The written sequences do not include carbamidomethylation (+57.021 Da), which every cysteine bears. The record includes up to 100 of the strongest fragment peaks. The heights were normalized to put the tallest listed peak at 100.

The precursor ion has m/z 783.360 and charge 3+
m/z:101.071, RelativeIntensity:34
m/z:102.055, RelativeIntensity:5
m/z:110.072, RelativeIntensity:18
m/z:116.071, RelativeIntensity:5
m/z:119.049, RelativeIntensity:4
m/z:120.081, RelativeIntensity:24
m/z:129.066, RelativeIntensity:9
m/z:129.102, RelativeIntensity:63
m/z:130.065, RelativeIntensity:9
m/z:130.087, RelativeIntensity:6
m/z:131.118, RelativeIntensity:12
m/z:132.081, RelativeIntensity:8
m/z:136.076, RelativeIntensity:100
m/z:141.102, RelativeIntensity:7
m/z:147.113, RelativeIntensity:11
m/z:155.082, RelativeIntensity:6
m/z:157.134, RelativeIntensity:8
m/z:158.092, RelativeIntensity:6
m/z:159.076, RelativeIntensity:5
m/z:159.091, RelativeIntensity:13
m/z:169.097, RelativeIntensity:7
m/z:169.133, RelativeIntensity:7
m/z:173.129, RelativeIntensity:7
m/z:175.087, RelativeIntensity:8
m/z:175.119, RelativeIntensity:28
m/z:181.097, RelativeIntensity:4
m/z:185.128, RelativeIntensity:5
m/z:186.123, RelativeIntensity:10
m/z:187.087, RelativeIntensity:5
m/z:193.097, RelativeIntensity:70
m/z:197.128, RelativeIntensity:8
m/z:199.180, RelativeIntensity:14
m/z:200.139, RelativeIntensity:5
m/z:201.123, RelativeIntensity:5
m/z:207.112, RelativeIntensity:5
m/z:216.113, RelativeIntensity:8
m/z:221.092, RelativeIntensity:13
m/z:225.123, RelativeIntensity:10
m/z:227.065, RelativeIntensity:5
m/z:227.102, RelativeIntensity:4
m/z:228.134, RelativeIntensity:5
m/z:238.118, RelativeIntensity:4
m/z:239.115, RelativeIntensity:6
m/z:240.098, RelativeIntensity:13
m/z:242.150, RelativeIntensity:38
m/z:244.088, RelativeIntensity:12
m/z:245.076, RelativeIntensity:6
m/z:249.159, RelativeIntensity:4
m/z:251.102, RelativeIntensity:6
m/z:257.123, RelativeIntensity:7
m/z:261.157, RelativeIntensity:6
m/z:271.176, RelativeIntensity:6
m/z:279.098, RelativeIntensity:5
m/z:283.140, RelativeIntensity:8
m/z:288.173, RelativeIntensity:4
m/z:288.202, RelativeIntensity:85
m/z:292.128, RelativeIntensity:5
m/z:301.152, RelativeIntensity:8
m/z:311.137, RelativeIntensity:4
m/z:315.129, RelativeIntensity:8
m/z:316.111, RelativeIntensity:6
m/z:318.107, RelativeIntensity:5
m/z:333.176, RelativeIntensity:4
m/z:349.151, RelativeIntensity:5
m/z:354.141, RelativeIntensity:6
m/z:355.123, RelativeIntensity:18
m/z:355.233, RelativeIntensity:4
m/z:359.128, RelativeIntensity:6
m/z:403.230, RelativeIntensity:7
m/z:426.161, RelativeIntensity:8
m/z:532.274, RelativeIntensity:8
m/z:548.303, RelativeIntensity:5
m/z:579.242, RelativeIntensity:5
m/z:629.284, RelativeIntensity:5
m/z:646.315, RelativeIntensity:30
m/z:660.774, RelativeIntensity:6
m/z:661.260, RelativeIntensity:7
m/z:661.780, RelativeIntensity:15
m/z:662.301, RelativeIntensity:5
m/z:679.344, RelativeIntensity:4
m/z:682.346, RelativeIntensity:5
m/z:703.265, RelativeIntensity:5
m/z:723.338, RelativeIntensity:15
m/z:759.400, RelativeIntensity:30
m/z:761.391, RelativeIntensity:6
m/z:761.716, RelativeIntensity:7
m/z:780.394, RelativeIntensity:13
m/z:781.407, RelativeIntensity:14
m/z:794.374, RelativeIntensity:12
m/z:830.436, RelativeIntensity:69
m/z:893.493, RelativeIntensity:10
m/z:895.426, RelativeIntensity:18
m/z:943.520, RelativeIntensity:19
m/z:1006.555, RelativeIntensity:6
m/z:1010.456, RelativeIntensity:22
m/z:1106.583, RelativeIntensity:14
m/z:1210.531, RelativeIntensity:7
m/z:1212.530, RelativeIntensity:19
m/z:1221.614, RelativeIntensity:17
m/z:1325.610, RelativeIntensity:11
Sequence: GYQQ[Deamidated]DAYDGKDYIALNEDLR
Certainty: medium
Other possibilities: GYQQDAYDGKDYIALNEDLR isolated at M+1 - very low; GYQ[Deamidated]QDAYDGKDYIALNEDLR - very low
Observed mass: 2347.058 Da
Fragment matches (first sequence):
imm(Y) 136.08
y(2) 288.20
a(2) 193.10
y(7) 830.44
imm(Q) 101.07
y(5) 646.32
y(6) 759.40
y(1) 175.12
y(8) 943.52
y(10) 1221.61
y(9) 1106.58
b(2) 221.09
DGK internal 301.15
y(4) 532.27
y(3) 403.23
y(1)-17 158.09
y(2)-17 271.18
b(3) 349.15
y(5)-17 629.28
imm(E) 102.06

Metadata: Organism of origin: Homo sapiens. Conditions of this sample: material: primary fibroblasts; treatment: interleukin 1-beta; extract: cytoplasmic fraction; method: Q Exactive, data-dependent, label-free. Peptide fragmentation: HCD.